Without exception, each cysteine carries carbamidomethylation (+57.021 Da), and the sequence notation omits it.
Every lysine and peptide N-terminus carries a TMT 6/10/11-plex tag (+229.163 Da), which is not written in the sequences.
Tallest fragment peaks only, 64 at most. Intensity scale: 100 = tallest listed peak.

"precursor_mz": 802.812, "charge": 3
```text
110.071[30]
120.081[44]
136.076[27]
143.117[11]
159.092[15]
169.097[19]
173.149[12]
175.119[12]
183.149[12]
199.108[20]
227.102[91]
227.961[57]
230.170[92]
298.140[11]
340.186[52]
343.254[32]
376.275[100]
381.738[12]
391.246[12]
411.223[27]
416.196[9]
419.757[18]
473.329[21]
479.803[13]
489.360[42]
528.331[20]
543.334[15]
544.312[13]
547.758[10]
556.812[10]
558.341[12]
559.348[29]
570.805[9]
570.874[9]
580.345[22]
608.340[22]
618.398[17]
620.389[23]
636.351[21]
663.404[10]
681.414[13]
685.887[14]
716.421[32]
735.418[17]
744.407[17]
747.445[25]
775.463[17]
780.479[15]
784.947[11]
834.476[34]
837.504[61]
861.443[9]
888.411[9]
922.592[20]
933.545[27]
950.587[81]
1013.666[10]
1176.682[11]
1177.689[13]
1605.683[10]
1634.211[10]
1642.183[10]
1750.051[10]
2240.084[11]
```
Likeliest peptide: LPPGSVGIPELAIVSEELK
Match probability: 0.99
Calculated monoisotopic mass: 2405.4187 Da; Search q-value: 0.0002
Assigned peaks:
  230.170 tag ion
  340.186 internal IPE
  343.254 b1
  376.275 y1
  411.223 internal PELA
  489.360 y2
  618.398 y3
  663.404 b5-H2O
  681.414 b5
  747.445 y4
  780.479 b6
  834.476 y5
  837.504 b7
  922.592 a8
  933.545 y6
  950.587 b8
  1176.682 b10
  1177.689 b10 isotope

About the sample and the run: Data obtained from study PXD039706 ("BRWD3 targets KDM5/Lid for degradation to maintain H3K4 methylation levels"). Taxonomy: Drosophila melanogaster. Cleaved with trypsin. The instrument was Orbitrap Fusion, and the fragmentation method was HCD.